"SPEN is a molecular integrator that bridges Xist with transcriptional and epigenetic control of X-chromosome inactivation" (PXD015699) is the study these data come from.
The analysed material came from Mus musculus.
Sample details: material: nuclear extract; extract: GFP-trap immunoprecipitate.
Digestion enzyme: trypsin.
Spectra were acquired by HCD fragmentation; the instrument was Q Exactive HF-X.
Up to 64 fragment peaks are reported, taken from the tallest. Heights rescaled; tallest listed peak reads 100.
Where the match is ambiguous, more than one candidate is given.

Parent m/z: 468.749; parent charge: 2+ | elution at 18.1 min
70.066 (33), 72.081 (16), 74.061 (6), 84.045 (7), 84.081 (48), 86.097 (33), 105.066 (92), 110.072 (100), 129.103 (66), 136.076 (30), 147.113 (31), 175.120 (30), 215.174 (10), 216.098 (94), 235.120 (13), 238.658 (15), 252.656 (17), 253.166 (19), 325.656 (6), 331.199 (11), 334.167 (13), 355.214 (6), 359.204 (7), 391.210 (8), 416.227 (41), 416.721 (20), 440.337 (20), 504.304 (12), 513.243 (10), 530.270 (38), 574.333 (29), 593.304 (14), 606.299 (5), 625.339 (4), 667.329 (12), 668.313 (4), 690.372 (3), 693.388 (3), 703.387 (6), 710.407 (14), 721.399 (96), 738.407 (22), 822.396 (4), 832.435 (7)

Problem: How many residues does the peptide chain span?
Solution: 8 residues in total.

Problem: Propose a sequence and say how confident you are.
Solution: SQFSRPSK
Posterior probability: 95%

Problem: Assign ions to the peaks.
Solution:
ion	m/z
P immonium	70.066
Q-17 immonium	84.045
K-17 immonium	84.081
y(1)-18	129.103
y(1)	147.113
b(2)	216.098
y(3)	331.199
internal-FSR	391.210
y(7)-18^2+	416.227
y(7)-17^2+	416.721
y(5)	574.333
b(5)	606.299
y(6)-18	703.387
y(6)	721.399
y(7)-17	832.435
Apparently also in the isolation window: LRPHAYHNGPSR/3 at m/z 468.91, with y(1) 175.120, y(3) 359.204, b(4) 504.304, y(5) 530.270, y(6) 667.329, b(6) 738.407